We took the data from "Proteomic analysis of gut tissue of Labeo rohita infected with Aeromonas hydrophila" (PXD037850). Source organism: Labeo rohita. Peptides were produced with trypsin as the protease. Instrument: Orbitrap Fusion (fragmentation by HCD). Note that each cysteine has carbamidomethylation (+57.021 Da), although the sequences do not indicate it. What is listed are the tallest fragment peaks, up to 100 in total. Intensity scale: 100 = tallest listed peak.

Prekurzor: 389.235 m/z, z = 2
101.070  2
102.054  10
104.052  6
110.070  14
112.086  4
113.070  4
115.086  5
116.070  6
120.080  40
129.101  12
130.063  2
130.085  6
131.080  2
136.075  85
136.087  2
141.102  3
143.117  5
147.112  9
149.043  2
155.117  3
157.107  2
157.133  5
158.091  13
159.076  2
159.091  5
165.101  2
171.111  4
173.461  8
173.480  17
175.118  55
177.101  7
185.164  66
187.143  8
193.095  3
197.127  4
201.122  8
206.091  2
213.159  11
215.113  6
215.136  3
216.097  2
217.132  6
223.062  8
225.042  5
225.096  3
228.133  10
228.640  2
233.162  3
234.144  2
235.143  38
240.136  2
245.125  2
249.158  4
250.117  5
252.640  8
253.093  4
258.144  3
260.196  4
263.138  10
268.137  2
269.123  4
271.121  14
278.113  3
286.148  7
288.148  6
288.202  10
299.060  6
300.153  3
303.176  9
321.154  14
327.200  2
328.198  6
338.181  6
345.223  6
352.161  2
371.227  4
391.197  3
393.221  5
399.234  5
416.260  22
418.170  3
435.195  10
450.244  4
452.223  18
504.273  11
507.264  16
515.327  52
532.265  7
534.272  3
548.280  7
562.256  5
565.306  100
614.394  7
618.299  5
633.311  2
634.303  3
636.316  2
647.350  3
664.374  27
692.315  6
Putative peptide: YVVALGR (0.90)
Mods: none | Elemental formula: C36H60N10O9 | Bond coverage: 5 of 6 | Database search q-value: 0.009 | Observed mass: 776.455 Da | Order taken from the database: L5-G6
Marked peaks: 136.075 is imm. Y | 175.118 is y1 | 515.327 is y5 | 235.143 is a2 | 416.260 is y4 | 158.091 is y1-NH3 | 263.138 is b2 | 614.394 is y6 | 215.113 is y2-NH3 | 328.198 is y3-NH3 | 345.223 is y3 | 399.234 is y4-NH3 | 112.086 is imm. R-NH3 | 157.107 is y1-H2O | 245.125 is b2-H2O